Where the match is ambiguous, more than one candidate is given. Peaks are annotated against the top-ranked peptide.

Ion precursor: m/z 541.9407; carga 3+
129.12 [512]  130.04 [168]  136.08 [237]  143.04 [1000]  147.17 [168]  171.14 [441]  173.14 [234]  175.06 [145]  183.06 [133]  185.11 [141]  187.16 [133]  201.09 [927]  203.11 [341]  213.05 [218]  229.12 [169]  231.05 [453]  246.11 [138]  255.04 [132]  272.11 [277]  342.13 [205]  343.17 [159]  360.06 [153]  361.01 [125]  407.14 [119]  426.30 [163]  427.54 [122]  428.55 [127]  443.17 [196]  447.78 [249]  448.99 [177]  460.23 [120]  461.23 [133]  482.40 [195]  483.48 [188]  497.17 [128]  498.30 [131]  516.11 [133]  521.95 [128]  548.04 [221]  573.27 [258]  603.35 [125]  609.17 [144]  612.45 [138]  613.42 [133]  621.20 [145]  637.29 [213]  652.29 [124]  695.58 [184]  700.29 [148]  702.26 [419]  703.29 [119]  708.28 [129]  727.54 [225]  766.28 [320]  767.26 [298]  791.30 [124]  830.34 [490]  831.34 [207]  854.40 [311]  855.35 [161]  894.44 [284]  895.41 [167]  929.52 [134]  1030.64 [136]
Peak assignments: 143.04 is a2, 201.09 is b4^2, 171.14 is b2, 766.28 is y6, 894.44 is y7, 272.11 is y2 or b3, 447.78 is y7^2, 727.54 is y12^2, 548.04 is y9^2, 637.29 is y5, 895.41 is y7 13C, 343.17 is y3, 175.06 is y1, 612.45 is y10^2, 497.17 is y8^2
First choice: AVTEETVKEFM[Oxidation]APR (0.99)
Modifications: oxidation on M11 | Formula: C70H114N18O24S | Calculated mass: 1622.7974 Da | Backbone bonds with an ion: 9 of 13 | Source protein: Tryptophan--tRNA ligase, cytoplasmic (Wars1, Q6P7B0) | Protein positions: 455-468 | Measured neutral mass: 1622.800 Da | Residues the ladder does not order: A1-V2, T3-E4, F10-M11, A12-P13

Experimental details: Organism of origin: Rattus norvegicus. Conditions of this sample: strain: Sprague Dawley; material: ventral tegmental area tissue; extract: RIPA lysate, SDS-PAGE in-gel trypsin digest. Spectra were acquired on Orbitrap Fusion Lumos. Fragment tolerance: 0.5 m/z.